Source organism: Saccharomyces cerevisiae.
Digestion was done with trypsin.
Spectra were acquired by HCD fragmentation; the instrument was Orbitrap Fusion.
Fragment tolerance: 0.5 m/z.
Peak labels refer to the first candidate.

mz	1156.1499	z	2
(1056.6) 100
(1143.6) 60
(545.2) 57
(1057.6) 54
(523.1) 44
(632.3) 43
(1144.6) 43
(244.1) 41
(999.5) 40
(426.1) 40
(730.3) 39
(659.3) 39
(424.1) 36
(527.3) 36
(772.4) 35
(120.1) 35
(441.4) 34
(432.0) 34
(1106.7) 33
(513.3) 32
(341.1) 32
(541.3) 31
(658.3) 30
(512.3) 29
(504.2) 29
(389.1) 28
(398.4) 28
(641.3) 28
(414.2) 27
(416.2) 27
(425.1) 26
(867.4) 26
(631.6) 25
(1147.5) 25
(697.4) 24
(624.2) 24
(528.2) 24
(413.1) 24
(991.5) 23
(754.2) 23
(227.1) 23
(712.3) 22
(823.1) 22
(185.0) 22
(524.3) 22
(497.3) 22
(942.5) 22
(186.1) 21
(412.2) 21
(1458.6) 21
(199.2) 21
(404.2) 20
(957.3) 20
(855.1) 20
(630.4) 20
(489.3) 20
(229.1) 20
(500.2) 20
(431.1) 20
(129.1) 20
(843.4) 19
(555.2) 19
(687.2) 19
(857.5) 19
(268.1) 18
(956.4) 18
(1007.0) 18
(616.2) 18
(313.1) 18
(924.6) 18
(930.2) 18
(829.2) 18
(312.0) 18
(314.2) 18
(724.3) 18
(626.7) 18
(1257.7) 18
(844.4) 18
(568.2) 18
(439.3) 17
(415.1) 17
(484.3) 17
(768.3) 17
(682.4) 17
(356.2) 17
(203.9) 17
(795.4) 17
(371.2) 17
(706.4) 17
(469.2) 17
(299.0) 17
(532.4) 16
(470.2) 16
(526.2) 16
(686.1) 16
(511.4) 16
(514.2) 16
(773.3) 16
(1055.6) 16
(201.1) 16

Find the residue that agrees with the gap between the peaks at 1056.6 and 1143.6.
Measured gap 87.0 versus residue mass 87.0: a match to serine (S).

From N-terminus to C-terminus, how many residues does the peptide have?
Peptide length = 24 residues.

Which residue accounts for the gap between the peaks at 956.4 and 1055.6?
The peaks are 99.2 apart, matching valine (V) with residue mass 99.1.

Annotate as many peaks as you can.
ion	m/z
y(2) +PK	244.1
y(4) +TA	416.2
y(5) +E	545.2
y(6) +S	632.3
y(10)	1056.6
y(11) +S	1143.6
y(21)^2	999.5
b(3) +IIS	314.2
b(4) +G	371.2
b(7) +MGV	658.3
b(9) +GG	772.4
b(11) +IA	956.4
b(12) +V	1055.6
y(1)-H2O	129.1
y(5)-H2O	527.3
y(9)-NH3	942.5
b(5)-H2O	484.3
b(6)-H2O	541.3
b(8)-H2O	697.4
b(10)-H2O	867.4
a(2)	199.2
a(7)	630.4
a(10)	857.5
b(2) or y(2)-NH3	227.1
b(9)+i	773.3
y(10)+i	1057.6
y(11)+i	1144.6

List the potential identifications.
IISGMGVGGIAVLSPTLISETAPK
Conf.: 99%

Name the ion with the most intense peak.
The ion y(10) accounts for m/z 1056.6: the last 10 residues (PTLISETAPK), charge 1+.

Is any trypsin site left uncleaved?
No.